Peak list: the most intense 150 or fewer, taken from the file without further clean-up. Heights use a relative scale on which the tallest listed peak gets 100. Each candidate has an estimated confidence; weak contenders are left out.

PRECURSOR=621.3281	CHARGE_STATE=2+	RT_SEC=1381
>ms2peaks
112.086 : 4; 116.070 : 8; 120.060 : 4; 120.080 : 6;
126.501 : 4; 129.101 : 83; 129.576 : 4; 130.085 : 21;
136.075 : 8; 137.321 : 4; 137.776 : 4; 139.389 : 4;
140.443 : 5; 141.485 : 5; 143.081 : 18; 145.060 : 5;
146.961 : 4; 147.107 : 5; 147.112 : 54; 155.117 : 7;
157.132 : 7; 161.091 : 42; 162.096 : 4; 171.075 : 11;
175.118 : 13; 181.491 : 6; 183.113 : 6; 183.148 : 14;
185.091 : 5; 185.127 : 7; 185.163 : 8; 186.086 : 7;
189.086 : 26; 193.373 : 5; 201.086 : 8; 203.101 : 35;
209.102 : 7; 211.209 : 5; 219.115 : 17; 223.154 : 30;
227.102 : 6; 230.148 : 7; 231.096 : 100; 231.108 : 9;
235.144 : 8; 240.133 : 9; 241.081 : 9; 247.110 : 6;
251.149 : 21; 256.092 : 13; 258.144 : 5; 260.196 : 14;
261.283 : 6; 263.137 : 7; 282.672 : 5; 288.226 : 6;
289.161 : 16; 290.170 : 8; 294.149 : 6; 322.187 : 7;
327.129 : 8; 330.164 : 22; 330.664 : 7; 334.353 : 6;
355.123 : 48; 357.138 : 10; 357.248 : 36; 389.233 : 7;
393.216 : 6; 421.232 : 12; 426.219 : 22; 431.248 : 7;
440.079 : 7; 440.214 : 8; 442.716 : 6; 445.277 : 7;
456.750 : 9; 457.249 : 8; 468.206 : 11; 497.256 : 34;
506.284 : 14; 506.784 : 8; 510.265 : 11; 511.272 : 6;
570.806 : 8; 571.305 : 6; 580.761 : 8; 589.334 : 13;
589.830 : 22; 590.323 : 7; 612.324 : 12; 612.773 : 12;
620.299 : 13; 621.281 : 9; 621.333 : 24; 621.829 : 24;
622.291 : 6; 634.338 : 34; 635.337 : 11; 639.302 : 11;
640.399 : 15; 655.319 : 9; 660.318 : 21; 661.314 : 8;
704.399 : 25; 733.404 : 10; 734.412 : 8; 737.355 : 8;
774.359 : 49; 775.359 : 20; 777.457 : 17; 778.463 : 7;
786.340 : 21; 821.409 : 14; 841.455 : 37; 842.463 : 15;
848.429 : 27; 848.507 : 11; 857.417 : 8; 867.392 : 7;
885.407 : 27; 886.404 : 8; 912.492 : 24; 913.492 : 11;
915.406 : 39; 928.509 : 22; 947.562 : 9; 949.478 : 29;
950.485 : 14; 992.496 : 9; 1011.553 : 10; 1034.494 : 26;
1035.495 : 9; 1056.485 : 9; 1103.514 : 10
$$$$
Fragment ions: 147.112 y(1); 260.196 y(2); 357.248 y(3); 704.399 y(6); 841.455 y(7); 421.232 y(7)^2+; 912.492 y(8); 456.750 y(8)^2+; 1011.553 y(9); 506.284 y(9)^2+; 570.806 y(10)^2+; 231.096 b(2); 330.164 b(3); 639.302 b(6); 786.340 b(7); 885.407 b(8); 129.101 y(1)-H2O; 130.085 y(1)-NH3; 640.399 y(6)-CH4SO; 777.457 y(7)-CH4SO; 389.233 y(7)-CH4SO^2+; 947.562 y(9)-CH4SO; 821.409 b(8)-CH4SO; 867.392 b(8)-H2O; 203.101 a(2); 857.417 a(8); 612.324 precursor-H2O^2+; 457.249 internal M(ox)VPI; 506.784 y(9)^2+ isotope; 571.305 y(10)^2+ isotope; 778.463 y(7)-CH4SO isotope; 842.463 y(7) isotope; 886.404 b(8) isotope; 913.492 y(8) isotope
Possible peptides:
1) TEVAHTM(ox)VPIK (99%)
Modifications: oxidation on M7 | Elemental formula: C54H92N14O17S | Backbone bonds with an ion: 10 of 10 | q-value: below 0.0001 | From protein: Phenazine biosynthesis protein PhzF family (Fjoh_0855, A5FLM5) | Observed mass: 1240.642 Da | Order not shown by the fragments: none

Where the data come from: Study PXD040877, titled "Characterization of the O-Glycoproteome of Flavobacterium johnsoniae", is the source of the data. Sampled organism(s): Flavobacterium johnsoniae UW101. Conditions of this sample: strain: UW101; material: soluble fraction; extract: SDS-PAGE gel bands, trypsin digest. The digest was prepared with trypsin. MS instrument: Orbitrap Fusion Lumos.